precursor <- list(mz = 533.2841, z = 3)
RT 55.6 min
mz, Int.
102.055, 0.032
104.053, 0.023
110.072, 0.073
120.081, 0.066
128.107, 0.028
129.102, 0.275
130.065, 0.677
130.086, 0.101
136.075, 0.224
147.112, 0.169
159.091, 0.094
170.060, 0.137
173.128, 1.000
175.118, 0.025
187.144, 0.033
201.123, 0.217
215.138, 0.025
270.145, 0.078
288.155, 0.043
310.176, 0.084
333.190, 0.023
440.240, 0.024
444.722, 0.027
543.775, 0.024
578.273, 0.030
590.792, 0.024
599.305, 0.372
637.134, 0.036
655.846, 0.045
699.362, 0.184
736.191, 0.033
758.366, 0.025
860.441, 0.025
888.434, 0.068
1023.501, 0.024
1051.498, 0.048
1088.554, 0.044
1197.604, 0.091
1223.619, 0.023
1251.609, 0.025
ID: SLSLPWRPSTYYK
Probability: 0.99
PTMs: none
Molecular formula: C76H112N18O20
Theoretical neutral mass: 1596.8300 Da
Precursor mass error: +0.3 ppm
Intensity explained: 66%
Backbone bonds with an ion: 6 of 12
Protein match: Tektin-3 (TEKT3, Q9BXF9)
Position in protein: 45-57
Order not shown by the fragments: S1-L2, P5-R7, P8-Y11
Ion assignments: 129.102 is y(1)-H2O; 130.086 is y(1)-NH3; 136.075 is imm(Y); 147.112 is y(1); 159.091 is imm(W); 173.128 is a(2); 201.123 is b(2); 270.145 is b(3)-H2O; 288.155 is b(3); 310.176 is y(2); 440.240 is PWR internal; 590.792 is y(9)-NH3++; 599.305 is y(9)++; 655.846 is y(10)++; 699.362 is y(11)++; 758.366 is y(6); 1197.604 is y(9)

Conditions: Origin (species): Homo sapiens. Conditions of this sample: material: ejaculated spermatozoa. Fragmentation used: HCD.